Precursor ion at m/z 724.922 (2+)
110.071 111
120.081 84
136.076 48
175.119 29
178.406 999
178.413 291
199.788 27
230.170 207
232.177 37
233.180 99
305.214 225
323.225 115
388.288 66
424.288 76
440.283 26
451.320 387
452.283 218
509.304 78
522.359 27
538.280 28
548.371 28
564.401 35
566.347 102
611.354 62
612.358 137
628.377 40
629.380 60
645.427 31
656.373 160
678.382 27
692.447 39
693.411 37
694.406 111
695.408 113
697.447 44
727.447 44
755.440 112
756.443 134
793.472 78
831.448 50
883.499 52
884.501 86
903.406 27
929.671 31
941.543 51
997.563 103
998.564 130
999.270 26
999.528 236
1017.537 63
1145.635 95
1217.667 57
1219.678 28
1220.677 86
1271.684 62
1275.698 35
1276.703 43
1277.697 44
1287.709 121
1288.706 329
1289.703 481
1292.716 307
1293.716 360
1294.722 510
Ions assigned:
y1 +K[+304.2071]: 451.320
y2 +D: 566.347
y3 +Q: 694.406
y4 +V: 793.472
y6 +GF: 997.563
b1 +[+304.2071]-F: 452.283
b2 +G: 509.304
b3 +F: 656.373
b4 +V: 755.440
b5 +Q: 883.499
a1: 424.288
a3: 628.377
a4: 727.447
F immonium: 120.081
whole tag: 305.214
y6 M+1: 998.564
Candidate peptides:
  [+304.2071]-FGFVQDK[+304.2071] (prob. 0.99)
Formula: C56[13C]14H107N11[15N]4O17
Calculated monoisotopic mass: 1447.8320 Da
Bonds covered: 6 of 6
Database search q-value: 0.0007
Protein: GATOR1 complex protein DEPDC5 (DEPDC5, O75140)
Position in protein: 1480-1486
Organism: Homo sapiens

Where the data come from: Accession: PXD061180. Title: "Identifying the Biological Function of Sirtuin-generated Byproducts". Organism(s): Homo sapiens. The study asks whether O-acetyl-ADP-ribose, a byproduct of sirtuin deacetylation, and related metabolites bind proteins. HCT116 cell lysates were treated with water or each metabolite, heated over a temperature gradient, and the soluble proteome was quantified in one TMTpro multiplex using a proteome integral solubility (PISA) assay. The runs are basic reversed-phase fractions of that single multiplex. Sample details: strain: HCT116; material: cell lysate; extract: soluble fraction after 48-58 °C heat gradient; multiplexed treatments: water control, O-acetyl-ADP-ribose, ADP-ribose, nicotinamide, NAD, AMP (1 mM each). Proteolysis was carried out with trypsin. Tandem mass spectra were obtained on Orbitrap Fusion Lumos by means of HCD fragmentation.